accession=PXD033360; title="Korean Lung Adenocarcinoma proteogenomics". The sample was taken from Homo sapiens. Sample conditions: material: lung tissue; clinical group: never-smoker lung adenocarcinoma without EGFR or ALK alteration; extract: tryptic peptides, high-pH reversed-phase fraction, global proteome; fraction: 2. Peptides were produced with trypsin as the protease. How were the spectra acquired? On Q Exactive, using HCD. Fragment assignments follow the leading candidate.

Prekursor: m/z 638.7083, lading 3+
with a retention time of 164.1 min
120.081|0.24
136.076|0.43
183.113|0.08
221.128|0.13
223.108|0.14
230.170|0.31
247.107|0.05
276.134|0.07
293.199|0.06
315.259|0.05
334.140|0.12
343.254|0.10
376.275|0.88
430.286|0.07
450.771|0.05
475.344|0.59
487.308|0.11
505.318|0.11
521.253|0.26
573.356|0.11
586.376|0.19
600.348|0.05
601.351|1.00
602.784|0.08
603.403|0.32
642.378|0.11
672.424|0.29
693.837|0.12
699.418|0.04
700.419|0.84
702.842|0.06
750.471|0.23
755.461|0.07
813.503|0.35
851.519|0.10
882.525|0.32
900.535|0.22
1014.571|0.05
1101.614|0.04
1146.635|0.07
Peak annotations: 376.275 y1+ +K(+229.16), 475.344 y2+ +V, 603.403 y3+ +Q, 750.471 y4+ +F, 851.519 y5+ +T, 1101.614 y7+ +SY, 343.254 b1+ +(+229.16)-L, 430.286 b2+ +S, 487.308 b3+ +G, 601.351 b4+ +N, 700.419 b5+ +V, 813.503 b6+ +L, 900.535 b7+ +S, 586.376 y3-NH3+, 882.525 b7-H2O+, 1146.635 b9-H2O+, 315.259 a1+, 573.356 a4+, 672.424 a5+, 276.134 int(FQ), 120.081 Imm-F, 136.076 Imm-Y, 230.170 cleaved tag
Potential peptides:
1. (+229.16)-LSGNVLSYTFQVK(+229.16) (high)
Formula: C83[13C]8H146N18[15N]2O24 | Theoretical neutral mass: 1913.1028 Da | Matched intensity: 81% | Bond coverage: 12 of 12 | Protein: Complement component C7 (C7, P10643) | Protein positions: 179-191 | Taxon: Homo sapiens | Order not fixed by the main ion series: none